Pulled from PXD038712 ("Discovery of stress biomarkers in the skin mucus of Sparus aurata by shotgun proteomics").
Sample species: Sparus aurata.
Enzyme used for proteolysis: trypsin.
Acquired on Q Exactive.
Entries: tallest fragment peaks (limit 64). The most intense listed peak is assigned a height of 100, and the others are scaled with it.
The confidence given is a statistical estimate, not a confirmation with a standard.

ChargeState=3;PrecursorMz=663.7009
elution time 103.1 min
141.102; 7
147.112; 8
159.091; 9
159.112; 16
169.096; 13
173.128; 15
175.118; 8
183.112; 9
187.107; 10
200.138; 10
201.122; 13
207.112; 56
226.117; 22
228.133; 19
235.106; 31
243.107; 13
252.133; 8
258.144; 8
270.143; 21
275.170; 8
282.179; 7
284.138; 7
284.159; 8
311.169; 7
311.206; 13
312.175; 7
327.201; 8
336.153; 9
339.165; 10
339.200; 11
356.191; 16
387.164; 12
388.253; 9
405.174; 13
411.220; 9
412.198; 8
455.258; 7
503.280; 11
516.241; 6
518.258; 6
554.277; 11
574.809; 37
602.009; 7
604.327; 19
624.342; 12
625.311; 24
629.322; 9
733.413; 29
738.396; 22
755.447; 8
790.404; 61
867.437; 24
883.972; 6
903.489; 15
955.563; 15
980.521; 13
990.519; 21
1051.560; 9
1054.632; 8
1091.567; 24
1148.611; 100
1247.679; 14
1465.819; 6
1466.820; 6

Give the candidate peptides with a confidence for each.
- ISSVQNIVPALEIANQHR, probability 99%

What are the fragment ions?
m/z 173.128: a2
m/z 175.118: y1
m/z 183.112: b2-H2O
m/z 201.122: b2
m/z 270.143: b3-H2O
m/z 282.179: int(PAL)
m/z 312.175: y2
m/z 327.201: int(NIV)
m/z 356.191: int(QNI)
m/z 411.220: int(PALE)
m/z 455.258: int(VQNI)
m/z 554.277: y4
m/z 574.809: y10²⁺
m/z 624.342: y11²⁺
m/z 625.311: y5
m/z 629.322: b6
m/z 738.396: y6
m/z 867.437: y7
m/z 980.521: y8
m/z 1051.560: y9
m/z 1148.611: y10
m/z 1247.679: y11